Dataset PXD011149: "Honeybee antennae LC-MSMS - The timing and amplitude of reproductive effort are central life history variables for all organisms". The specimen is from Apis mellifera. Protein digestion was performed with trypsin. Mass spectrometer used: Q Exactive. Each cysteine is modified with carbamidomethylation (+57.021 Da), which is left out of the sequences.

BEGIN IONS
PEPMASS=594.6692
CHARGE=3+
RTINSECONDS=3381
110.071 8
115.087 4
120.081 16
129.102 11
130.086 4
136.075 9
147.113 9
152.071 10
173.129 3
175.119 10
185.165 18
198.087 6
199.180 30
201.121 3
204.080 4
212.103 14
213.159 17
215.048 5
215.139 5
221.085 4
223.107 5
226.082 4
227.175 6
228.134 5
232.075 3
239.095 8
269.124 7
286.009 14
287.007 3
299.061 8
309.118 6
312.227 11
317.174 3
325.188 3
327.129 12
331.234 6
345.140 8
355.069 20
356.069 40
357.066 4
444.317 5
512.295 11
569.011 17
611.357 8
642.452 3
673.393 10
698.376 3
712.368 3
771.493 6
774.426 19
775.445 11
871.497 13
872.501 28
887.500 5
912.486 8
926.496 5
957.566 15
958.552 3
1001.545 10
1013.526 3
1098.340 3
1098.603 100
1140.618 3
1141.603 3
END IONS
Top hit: LIENTIPNIYVHSIR [confident]
Modifications: none
Formula: C81H132N22O23
Theoretical neutral mass: 1780.9836 Da
Mass error: +1.2 ppm
From protein: Palmitoyl-protein thioesterase 1 (LOC551664, A0A7M7L6P4)
Protein's organism: Apis mellifera
Order not fixed by the main ion series: E3-I6, H12-I14
Assigned peaks:
ion	m/z
y1 +R	175.119
y4 +HSI	512.295
y5 +V	611.357
y6 +Y	774.426
y7 +I	887.500
y8 +N	1001.545
y9 +P	1098.603
b2 +LI	227.175
a2	199.180
internal IPN	325.188
internal ENT-18	327.129
internal ENT	345.140
immonium H	110.071
immonium Y	136.075